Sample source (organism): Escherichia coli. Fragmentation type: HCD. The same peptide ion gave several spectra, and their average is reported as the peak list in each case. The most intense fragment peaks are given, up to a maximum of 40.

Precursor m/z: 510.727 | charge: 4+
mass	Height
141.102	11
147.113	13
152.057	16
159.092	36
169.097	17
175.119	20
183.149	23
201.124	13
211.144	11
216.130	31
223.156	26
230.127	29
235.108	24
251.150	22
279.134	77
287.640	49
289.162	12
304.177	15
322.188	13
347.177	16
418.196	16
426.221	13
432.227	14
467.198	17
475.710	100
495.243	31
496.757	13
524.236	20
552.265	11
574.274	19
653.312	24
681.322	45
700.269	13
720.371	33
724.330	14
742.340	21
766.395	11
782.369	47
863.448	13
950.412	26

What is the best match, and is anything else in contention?
HIAHDFNDPLTWS[+79.9663]HNR 99%

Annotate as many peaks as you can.
475.710 -> b8(2+) | 279.134 -> b7(3+) | 287.640 -> b5(2+) | 782.369 -> y6-H3PO4 | 681.322 -> y5-H3PO4 | 159.092 -> immonium W | 495.243 -> y4-H3PO4 | 230.127 -> b4(2+) | 223.156 -> a2 | 950.412 -> b8 | 183.149 -> internal PL-CO | 251.150 -> b2 | 742.340 -> y12-H3PO4(2+) | 524.236 -> b9(2+) | 175.119 -> y1 | 574.274 -> b5 | 467.198 -> b8-NH3(2+) | 418.196 -> b7(2+) | 304.177 -> b3-H2O | 426.221 -> y3 | 322.188 -> b3 | 496.757 -> y8-H3PO4(2+) | 289.162 -> y2 | 211.144 -> internal PL